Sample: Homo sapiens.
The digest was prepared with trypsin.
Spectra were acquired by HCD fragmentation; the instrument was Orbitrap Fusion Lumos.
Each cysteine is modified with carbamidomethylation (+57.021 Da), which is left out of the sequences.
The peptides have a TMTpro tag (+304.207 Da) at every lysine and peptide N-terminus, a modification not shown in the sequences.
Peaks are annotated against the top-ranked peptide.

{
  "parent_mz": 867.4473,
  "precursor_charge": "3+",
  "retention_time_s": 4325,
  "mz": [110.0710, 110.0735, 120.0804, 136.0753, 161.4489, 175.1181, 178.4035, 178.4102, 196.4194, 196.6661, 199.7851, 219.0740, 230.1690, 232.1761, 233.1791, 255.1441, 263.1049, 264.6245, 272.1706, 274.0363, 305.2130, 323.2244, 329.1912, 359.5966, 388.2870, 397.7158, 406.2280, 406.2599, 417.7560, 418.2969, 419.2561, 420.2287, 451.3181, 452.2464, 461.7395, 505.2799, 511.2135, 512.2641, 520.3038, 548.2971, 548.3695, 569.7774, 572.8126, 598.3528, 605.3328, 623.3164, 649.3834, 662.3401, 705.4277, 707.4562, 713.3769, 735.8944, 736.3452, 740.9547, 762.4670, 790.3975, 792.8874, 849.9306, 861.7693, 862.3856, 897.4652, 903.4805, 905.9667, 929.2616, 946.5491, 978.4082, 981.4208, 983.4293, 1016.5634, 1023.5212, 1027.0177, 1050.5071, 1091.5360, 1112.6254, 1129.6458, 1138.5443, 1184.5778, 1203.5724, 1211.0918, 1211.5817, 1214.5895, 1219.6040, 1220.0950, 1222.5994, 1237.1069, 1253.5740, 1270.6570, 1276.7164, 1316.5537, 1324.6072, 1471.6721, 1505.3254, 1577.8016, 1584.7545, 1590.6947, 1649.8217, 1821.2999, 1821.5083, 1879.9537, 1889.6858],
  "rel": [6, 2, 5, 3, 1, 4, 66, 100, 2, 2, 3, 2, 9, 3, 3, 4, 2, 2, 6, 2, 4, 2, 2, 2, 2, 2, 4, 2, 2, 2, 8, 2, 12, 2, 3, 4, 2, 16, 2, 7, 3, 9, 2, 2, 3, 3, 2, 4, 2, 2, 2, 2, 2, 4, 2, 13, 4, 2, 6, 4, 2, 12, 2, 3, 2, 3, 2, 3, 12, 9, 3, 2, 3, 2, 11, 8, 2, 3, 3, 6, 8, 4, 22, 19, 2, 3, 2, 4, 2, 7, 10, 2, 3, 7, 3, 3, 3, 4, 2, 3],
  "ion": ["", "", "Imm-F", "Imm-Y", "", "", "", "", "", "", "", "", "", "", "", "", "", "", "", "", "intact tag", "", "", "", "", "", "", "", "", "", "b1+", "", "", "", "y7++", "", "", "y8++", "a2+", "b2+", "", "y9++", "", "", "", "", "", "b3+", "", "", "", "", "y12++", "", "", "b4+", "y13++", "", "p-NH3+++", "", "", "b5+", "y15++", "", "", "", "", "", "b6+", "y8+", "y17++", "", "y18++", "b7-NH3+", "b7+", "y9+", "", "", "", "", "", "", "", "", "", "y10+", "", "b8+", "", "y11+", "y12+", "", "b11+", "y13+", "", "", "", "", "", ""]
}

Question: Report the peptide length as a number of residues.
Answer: 19 residues in total.

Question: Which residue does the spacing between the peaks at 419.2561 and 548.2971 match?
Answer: The residue mass of glutamate (E) is 129.0426, which matches the gap of 129.0410.

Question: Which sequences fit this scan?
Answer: NENQLIIFADDTYPRWVTT (confidence 99%)

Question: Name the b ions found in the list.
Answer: b1, b2, b3, b4, b5, b6, b7, b8 and b11.